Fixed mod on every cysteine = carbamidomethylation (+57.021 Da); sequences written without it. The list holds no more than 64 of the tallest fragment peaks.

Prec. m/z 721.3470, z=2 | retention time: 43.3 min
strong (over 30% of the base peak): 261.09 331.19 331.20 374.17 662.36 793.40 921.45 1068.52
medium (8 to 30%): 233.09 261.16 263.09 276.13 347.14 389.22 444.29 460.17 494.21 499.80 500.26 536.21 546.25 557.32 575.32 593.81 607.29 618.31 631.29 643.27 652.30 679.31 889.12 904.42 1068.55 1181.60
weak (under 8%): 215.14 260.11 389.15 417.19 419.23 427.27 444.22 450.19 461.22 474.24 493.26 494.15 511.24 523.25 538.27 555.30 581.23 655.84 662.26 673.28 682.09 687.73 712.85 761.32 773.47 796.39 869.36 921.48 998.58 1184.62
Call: MEIFQMSMLSPK (confidence 99%)
Modified residues: none | Molecular formula: C63H104N14O18S3 | Calculated mass: 1440.6815 Da | Precursor mass error: -1.4 ppm | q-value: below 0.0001 | Protein match: ATP-dependent transporter SufC (sufC, A0A0H3C8K7) | Protein positions: 154-165 | Protein's organism: Caulobacter vibrioides
Peaks accounted for:
| m/z | ion |
|---|---|
| 233.09 | a2 |
| 260.11 | int. QM |
| 261.09 | b2 |
| 261.16 | int. IF |
| 331.20 | y3 |
| 347.14 | int. QMS |
| 374.17 | b3 |
| 389.22 | int. IFQ |
| 444.29 | y4 |
| 461.22 | y8++ |
| 557.32 | y5-H2O |
| 575.32 | y5 |
| 631.29 | b5-H2O |
| 662.36 | y6 |
| 793.40 | y7 |
| 904.42 | y8-NH3 |
| 921.45 | y8 |
| 1068.52 | y9 |
| 1181.60 | y10 |

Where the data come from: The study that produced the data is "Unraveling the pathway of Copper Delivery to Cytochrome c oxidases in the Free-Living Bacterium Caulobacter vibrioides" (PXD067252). The analysed material came from Caulobacter vibrioides NA1000. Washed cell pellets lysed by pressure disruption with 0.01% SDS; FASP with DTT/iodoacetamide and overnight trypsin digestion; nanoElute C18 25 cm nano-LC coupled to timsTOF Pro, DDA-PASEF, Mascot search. Sample conditions: strain: NA1000; material: whole cells. Proteins were proteolysed with trypsin. Mass spectrometer used: timsTOF Pro.